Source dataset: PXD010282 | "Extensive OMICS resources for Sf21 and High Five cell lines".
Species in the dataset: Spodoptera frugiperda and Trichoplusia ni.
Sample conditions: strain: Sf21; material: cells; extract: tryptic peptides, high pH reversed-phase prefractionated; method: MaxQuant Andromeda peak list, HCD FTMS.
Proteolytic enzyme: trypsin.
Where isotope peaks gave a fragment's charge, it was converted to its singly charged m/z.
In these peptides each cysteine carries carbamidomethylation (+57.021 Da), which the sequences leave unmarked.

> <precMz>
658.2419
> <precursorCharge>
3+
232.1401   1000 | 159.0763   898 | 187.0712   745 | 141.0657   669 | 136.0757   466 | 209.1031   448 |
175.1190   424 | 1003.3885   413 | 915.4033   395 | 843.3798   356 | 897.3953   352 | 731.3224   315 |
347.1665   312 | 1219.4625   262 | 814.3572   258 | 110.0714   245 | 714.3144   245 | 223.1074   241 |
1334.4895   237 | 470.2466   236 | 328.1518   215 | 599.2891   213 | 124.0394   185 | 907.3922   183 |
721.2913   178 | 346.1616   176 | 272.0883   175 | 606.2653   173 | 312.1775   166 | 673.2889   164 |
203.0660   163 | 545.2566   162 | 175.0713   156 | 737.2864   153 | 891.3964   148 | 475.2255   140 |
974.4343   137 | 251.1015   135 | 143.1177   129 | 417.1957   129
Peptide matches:
1) GEDSSYDSECEDESAHR, probability 99%
Modifications: only the fixed ones
Calculated mass: 1971.7025 Da
Intensity explained: 39%
Bond coverage: 9 of 16
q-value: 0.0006
Precursor neutral mass: 1971.704 Da
Order not fixed by the main ion series: G1-E2, D3-Y6, S8-E9, C10-E11, S14-A15
Peak assignments:
  110.0714 H immonium
  136.0757 Y immonium
  159.0763 a2
  175.1190 y1
  187.0712 b2
  312.1775 y2
  470.2466 y4
  599.2891 y5
  714.3144 y6
  1003.3885 y8
  1219.4625 y10
  1334.4895 y11